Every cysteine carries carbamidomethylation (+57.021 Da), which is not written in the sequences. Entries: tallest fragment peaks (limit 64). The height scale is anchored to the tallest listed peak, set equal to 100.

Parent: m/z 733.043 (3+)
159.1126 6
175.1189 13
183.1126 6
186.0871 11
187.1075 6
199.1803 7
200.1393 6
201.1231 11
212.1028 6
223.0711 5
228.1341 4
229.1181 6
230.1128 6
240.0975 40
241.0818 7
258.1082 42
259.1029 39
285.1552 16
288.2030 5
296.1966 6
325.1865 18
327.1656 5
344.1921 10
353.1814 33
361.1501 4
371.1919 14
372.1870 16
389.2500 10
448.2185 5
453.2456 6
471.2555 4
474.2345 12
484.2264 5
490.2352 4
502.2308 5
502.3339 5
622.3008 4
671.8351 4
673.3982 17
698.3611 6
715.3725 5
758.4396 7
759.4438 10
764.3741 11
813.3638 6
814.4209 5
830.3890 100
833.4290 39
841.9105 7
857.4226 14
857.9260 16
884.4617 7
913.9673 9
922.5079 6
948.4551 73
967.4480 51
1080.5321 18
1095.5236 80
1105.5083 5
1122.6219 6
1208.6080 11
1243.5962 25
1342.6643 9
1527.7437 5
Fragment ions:
* 175.1189 = y_1
* 490.2352 = y_4
* 830.3890 = y_7
* 967.4480 = y_8
* 484.2264 = y_8 2+
* 1080.5321 = y_9
* 1243.5962 = y_10
* 622.3008 = y_10 2+
* 1342.6643 = y_11
* 671.8351 = y_11 2+
* 1527.7437 = y_13
* 764.3741 = y_13 2+
* 857.4226 = y_15 2+
* 913.9673 = y_16 2+
* 258.1082 = b_2
* 371.1919 = b_3
* 813.3638 = y_7-NH3
* 240.0975 = b_2-H2O
* 241.0818 = b_2-NH3
* 353.1814 = b_3-H2O
* 230.1128 = a_2
* 159.1126 = internal-SV-CO
* 183.1126 = internal-IS-H2O
* 186.0871 = internal-GQ
* 187.1075 = internal-SV
* 200.1393 = internal-QV-CO
* 201.1231 = internal-IS
* 228.1341 = internal-QV
* 285.1552 = internal-VGQ
* 372.1870 = internal-SVGQ
* 448.2185 = internal-GQVY
* 857.9260 = y_15 2+ M+1
Proposed peptide: EQIISVGQVYIHPGWNSNR, probability 0.99
Modifications: none
Cleavages seen: 11 of 18
Measured neutral mass: 2196.107 Da
Order not fixed by the main ion series: E1-Q2, S5-V6, G7-Q8, P13-W15, N16-N18

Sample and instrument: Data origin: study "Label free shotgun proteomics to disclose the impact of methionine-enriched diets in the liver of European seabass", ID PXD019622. Organism(s): Dicentrarchus labrax. Conditions of this sample: material: liver; time: 85 days of feeding. The digestion used trypsin. Run on Q Exactive.